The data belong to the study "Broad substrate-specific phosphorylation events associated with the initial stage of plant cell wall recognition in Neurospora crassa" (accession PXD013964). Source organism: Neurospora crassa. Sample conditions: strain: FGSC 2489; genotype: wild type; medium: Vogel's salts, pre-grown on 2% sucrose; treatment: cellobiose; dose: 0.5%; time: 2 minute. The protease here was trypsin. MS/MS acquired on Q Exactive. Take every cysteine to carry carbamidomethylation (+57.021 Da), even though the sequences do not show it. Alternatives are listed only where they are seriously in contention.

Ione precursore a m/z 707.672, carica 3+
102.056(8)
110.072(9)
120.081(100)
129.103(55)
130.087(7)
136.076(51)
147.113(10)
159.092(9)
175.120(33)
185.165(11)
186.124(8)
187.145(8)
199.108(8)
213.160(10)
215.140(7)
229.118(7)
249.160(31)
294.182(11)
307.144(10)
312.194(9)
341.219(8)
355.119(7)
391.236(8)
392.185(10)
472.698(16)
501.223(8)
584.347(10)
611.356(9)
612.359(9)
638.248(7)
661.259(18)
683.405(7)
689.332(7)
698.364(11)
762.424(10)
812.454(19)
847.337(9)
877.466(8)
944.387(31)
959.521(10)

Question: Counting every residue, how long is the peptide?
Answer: The peptide is 18 residues long.

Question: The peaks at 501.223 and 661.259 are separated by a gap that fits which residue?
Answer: The match is cysteine (C) with carbamidomethylation: gap 160.036, residue mass 160.031.

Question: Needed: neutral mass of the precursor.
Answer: Subtract 1.00728 from the m/z and multiply the result by 3: 2119.994 Da.

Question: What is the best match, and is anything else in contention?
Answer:
1) SGKPTLVEFFAPWCGHCK (99%)

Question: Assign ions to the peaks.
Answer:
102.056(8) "imm. E"
110.072(9) "imm. H"
120.081(100) "imm. F"
129.103(55) "y1-H2O"
130.087(7) "y1-NH3"
136.076(51) "none"
147.113(10) "y1"
159.092(9) "imm. W"
175.120(33) "none"
185.165(11) "internal LV-CO"
186.124(8) "internal GK"
187.145(8) "internal TL-CO"
199.108(8) "internal PT"
213.160(10) "internal LV"
215.140(7) "internal TL"
229.118(7) "internal VE"
249.160(31) "none"
294.182(11) "internal PTL-H2O"
307.144(10) "y2"
312.194(9) "internal PTL"
341.219(8) "none"
355.119(7) "internal CGH"
391.236(8) "none"
392.185(10) "none"
472.698(16) "y7^2"
501.223(8) "y4"
584.347(10) "b6"
611.356(9) "none"
612.359(9) "none"
638.248(7) "internal PWCGH"
661.259(18) "y5"
683.405(7) "b7"
689.332(7) "none"
698.364(11) "none"
762.424(10) "none"
812.454(19) "b8"
847.337(9) "y6"
877.466(8) "none"
944.387(31) "y7"
959.521(10) "b9"

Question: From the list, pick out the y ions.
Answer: y1, y2, y4, y5, y6 and y7.

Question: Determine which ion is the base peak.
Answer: You are looking at imm. F at m/z 120.081, which corresponds to the immonium ion of phenylalanine.

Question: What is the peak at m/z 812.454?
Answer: The ion at m/z 812.454 is b8, corresponding to the first 8 residues (SGKPTLVE), charge 1+.